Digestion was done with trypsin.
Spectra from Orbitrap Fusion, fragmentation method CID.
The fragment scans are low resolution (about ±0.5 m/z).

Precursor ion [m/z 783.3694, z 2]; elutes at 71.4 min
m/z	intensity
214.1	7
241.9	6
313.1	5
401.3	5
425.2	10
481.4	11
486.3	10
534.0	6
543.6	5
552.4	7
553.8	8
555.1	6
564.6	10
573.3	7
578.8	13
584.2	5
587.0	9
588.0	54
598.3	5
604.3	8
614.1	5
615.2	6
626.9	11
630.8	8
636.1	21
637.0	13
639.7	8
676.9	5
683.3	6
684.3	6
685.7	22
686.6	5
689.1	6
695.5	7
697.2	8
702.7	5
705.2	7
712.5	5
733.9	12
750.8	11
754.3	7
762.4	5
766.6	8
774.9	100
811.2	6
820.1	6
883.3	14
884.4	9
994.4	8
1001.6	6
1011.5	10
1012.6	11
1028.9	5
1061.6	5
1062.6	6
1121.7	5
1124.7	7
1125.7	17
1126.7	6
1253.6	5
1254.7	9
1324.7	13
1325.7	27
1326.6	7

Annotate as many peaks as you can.
754.3 (y6), 883.3 (y7 +E), 1011.5 (y8 +Q), 1124.7 (y9 +L), 1253.6 (y10 +E), 1324.7 (y11 +A), 313.1 (b3 +QIA), 683.3 (b6 +ELQ), 994.4 (y8-NH3), 553.8 (y9-H2O++), 425.2 (b4-NH3), 214.1 (a2), 884.4 (y7 iso1)

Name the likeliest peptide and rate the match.
QIAELQEDFESEK [very strong]